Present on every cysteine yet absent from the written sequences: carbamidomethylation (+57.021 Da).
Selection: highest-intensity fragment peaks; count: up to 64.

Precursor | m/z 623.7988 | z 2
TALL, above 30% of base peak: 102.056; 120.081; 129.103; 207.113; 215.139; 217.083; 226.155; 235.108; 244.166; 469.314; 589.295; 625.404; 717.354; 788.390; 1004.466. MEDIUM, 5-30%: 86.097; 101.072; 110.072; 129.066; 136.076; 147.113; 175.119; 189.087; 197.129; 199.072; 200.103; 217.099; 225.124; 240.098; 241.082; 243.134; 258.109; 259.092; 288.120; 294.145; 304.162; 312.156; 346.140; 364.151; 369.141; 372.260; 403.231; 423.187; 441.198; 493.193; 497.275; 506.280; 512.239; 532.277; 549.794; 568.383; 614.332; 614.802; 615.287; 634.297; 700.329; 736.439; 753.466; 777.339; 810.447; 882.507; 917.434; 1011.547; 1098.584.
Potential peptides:
1. ELSEAQGEVER, 0.99
Chemical formula: C50H83N15O22
Precursor error: -0.5 ppm
Source protein: Transaldolase (tal, Q7N8Z1)
Organism: Photorhabdus laumondii
Observed mass: 1245.583 Da
Order taken from the database: E1-L2
Fragment matches:
- 175.119: y1
- 304.162: y2
- 403.231: y3
- 532.277: y4
- 589.295: y5
- 717.354: y6
- 788.390: y7
- 917.434: y8
- 1004.466: y9
- 243.134: b2
- 700.329: y6-NH3
- 225.124: b2-H2O
- 312.156: b3-H2O
- 441.198: b4-H2O
- 512.239: b5-H2O
- 102.056: a1
- 215.139: a2
- 615.287: precursor-NH3 2+
- 288.120: SEA internal
- 86.097: immonium L/I
- 101.072: immonium Q
Probably co-isolated: FSEEQGVPKPK (2+, m/z 623.33): y1 147.113, b2 235.108, y2 244.166, b3 364.151, y3 372.260, y4 469.314, b4 493.193, y5 568.383, y6 625.404, y7 753.466, b7 777.339, y8 882.507, y9 1011.547, y10 1098.584

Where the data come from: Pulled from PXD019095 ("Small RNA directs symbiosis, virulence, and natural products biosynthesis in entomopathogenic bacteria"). Origin (species): Photorhabdus laumondii. Proteolytic enzyme: trypsin. The mass spectrometer was Q Exactive.